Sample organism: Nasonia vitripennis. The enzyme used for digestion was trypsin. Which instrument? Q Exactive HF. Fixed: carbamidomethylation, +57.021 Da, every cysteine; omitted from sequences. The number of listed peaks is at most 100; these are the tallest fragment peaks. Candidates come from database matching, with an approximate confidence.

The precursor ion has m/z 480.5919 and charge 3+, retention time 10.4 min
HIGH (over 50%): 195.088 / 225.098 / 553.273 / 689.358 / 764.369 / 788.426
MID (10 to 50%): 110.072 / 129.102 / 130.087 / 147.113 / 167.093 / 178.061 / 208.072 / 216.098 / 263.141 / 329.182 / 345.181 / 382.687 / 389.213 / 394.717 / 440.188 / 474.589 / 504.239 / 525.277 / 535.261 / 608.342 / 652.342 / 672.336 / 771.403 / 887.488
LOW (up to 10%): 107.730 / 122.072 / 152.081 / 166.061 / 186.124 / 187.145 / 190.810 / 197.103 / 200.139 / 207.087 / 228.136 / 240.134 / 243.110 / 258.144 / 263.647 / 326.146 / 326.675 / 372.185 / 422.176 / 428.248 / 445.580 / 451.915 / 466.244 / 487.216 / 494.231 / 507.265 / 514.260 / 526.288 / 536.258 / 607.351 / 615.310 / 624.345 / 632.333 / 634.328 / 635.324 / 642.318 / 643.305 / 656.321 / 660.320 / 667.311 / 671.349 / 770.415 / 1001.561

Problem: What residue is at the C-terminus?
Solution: That is lysine (K).

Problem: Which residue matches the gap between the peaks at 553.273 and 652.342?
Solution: The peaks are 99.069 apart, matching valine (V) with residue mass 99.068.

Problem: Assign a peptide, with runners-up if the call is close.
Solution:
1. SHTNIVVGKDNQK | high, 99%

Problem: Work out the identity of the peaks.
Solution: 110.07 imm. H | 129.10 y1-H2O | 130.09 y1-NH3 | 147.11 y1 | 186.12 int(GK) | 197.10 a2 | 200.14 int(NI-CO) | 207.09 b2-H2O | 216.10 int(TN) | 225.10 b2 | 228.14 int(NI) | 243.11 int(NQ) | 258.14 y2-NH3 | 326.15 b3 | 326.68 b6^2 | 329.18 int(TNI) | 345.18 y6^2 | 372.19 y3-NH3 | 389.21 y3 | 394.72 y7^2 | 422.18 b4-H2O | 428.25 int(TNIV) | 440.19 b4 | 466.24 int(HTNI) | 474.59 p-H2O^3 | 487.22 y4-NH3 | 504.24 y4 | 525.28 a5 | 535.26 b5-H2O | 553.27 b5 | 608.34 y11^2 | 615.31 y5-NH3 | 624.35 a6 | 632.33 y5 | 634.33 b6-H2O | 652.34 b6 | 671.35 y6-H2O | 672.34 y6-NH3 | 689.36 y6 | 770.42 y7-H2O | 771.40 y7-NH3 | 788.43 y7 | 887.49 y8

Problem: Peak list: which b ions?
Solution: b2, b3, b4, b5 and b6.

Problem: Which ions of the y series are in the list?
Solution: y1, y3, y4, y5, y6, y7, y8 and y11.

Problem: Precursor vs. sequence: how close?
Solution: The expected m/z is 480.5916, making the error +0.7 ppm.

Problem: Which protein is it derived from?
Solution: Apolipophorins (100120378, A0A7M7G5E8), residues 2344 to 2356.